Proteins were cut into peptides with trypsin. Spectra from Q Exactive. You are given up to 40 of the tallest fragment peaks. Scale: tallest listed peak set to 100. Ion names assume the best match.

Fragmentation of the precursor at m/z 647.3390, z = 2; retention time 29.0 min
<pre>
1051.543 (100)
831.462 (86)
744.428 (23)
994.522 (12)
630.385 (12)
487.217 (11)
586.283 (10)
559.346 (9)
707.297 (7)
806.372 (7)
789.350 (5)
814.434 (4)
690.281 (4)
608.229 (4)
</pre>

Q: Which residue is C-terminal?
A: It is lysine (K).

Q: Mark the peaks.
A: 559.346 [y5] | 630.385 [y6] | 744.428 [y7] | 831.462 [y8] | 994.522 [y9] | 1051.543 [y10] | 814.434 [y8-NH3]

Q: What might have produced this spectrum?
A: EIGYSNADVVVK (0.99)